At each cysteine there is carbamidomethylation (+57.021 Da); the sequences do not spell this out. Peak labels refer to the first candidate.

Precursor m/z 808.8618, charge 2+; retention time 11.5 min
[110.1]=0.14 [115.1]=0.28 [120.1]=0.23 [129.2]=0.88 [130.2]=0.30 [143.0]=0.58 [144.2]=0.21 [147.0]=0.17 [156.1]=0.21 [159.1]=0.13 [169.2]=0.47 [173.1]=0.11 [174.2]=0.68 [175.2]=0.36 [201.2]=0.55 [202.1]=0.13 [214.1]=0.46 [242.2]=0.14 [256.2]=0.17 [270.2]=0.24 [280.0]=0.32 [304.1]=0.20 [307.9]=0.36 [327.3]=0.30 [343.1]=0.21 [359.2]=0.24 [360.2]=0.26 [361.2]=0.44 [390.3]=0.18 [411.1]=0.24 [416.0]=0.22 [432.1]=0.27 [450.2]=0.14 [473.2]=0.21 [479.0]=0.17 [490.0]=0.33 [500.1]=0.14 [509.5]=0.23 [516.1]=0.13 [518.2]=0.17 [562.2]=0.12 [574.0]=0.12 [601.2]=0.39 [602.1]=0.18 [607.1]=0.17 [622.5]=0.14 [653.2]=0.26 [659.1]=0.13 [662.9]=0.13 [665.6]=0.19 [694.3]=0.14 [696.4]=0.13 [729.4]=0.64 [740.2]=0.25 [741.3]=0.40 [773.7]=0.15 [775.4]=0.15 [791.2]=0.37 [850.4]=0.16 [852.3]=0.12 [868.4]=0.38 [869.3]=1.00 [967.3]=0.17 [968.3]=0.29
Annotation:
304.1	y2
653.2	y4
740.2	y5
868.4	y6
967.3	y7
143.0	b2
214.1	b3
343.1	b4
473.2	y3-NH3
120.1	imm(F)
159.1	imm(W)
Suggested sequence: AAAECFVQSYWER (prob. 0.99)
Modifications: only the fixed ones | Molecular formula: C72H101N19O22S | Calculated mass: 1615.7089 Da | Precursor error: +0.1 ppm | Matched intensity: 18% | Backbone bonds with an ion: 8 of 12 | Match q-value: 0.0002 | Precursor neutral mass: 1615.709 Da

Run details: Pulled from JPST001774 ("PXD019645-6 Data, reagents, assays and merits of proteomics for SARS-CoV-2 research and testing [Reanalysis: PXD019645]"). The proteins underwent trypsin digestion. The spectra were recorded on Orbitrap Fusion Lumos. Fragment m/z values are accurate only to about 0.5.